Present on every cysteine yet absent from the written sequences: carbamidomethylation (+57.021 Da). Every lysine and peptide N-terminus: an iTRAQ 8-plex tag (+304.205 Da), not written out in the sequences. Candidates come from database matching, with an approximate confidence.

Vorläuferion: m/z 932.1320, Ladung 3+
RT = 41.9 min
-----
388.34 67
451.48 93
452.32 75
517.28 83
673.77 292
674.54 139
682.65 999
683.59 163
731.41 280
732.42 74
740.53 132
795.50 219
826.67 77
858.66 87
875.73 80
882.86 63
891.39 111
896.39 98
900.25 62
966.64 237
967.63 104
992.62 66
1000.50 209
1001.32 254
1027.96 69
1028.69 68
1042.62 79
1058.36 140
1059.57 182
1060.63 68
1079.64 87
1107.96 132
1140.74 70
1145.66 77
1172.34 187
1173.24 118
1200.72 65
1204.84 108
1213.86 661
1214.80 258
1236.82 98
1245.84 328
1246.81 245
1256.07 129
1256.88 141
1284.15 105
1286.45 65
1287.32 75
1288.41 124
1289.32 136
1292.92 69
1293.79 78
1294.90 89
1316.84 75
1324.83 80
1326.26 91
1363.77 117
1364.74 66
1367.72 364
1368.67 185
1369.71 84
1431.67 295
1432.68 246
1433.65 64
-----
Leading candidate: M(ox)EVDYSATVDQRLPECEK, probability 99%
Modified residues: oxidation on M1 | Bond coverage: 10 of 17 | Precursor neutral mass: 2793.374 Da | Order not shown by the fragments: E2-V3, Y5-S6, A7-V9, Q11-R12, P14-E15, C16-E17
Marked peaks: y1+ (451.48); y3+ (740.53); y5+ (966.64); y6+ (1079.64); y8+ (1363.77); y8++ (682.65); y12++ (875.73); y14++ (1000.50); y15++ (1058.36); y17++ (1172.34); b4+ (795.50); b9+ (1316.84); b10+ (1431.67); b12++ (858.66); b15++ (1027.96); y16++ or b16++ (1107.96); y5+ 13C (967.63); y8+ 13C (1364.74); b10+ 13C (1432.68)

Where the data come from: This sample is of Rattus rattus origin. Conditions of this sample: material: INS-1E insulinoma cells; strain: INS-1E. Protease: trypsin. Precursors were fragmented using CID; instrument: LTQ Orbitrap Velos. MS2 resolution: low (0.5 m/z tolerance).